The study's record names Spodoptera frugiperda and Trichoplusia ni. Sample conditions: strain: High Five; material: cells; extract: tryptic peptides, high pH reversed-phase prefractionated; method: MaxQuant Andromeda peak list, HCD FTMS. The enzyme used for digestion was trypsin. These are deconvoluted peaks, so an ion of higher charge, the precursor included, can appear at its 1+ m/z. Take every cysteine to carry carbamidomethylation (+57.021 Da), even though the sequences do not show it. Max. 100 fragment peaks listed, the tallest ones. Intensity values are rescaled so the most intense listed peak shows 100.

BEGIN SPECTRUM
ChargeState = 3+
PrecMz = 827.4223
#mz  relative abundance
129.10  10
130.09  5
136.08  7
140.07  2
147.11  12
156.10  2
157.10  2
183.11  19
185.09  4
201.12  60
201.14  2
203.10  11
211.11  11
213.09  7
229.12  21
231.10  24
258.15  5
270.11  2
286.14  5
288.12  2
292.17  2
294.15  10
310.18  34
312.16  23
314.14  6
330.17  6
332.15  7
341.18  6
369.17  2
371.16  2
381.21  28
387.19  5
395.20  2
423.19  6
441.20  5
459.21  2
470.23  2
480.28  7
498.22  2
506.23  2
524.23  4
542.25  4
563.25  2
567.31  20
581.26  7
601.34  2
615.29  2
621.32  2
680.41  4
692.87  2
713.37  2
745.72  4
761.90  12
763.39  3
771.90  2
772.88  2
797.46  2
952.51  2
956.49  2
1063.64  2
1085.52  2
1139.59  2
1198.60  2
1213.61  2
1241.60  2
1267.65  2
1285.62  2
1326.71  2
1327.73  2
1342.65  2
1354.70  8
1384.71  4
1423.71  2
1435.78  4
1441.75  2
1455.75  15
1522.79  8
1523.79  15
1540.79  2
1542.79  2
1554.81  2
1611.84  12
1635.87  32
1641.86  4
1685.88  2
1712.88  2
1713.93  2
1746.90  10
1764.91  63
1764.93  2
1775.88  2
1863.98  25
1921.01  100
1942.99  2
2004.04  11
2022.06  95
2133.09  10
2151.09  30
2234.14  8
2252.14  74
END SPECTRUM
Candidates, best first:
* EVTETGVELSNEERNLLSVAYK: 99%
Modified residues: none; Elemental formula: C106H174N28O40; Calculated monoisotopic mass: 2479.2442 Da; Mass error: +0.3 ppm; Intensity explained: 80%; Bonds covered: 13 of 21; Measured neutral mass: 2479.245 Da; Residues the ladder does not order: E1-V2, S10-L17
Annotation: 129.10 [y1-H2O], 130.09 [y1-NH3], 136.08 [imm(Y)], 147.11 [y1], 157.10 [GV internal], 201.12 [a2], 203.10 [TE-CO internal], 211.11 [b2-H2O], 213.09 [TE-H2O internal], 229.12 [b2], 231.10 [TE internal], 258.15 [TGV internal], 270.11 [ETG-H2O internal], 286.14 [GVE internal], 288.12 [ETG internal], 292.17 [y2-H2O], 310.18 [y2], 312.16 [b3-H2O], 314.14 [TET-H2O internal], 330.17 [b3], 332.15 [TET internal], 381.21 [y3], 387.19 [ETGV internal], 441.20 [b4-H2O], 459.21 [b4], 480.28 [y4], 542.25 [b5-H2O], 567.31 [y5], 761.90 [y13 2+], 1522.79 [y13], 1635.87 [y14], 1746.90 [y15-H2O], 1764.91 [y15], 1863.98 [y16], 1921.01 [y17], 2004.04 [y18-H2O], 2022.06 [y18], 2133.09 [y19-H2O], 2151.09 [y19], 2234.14 [y20-H2O], 2252.14 [y20]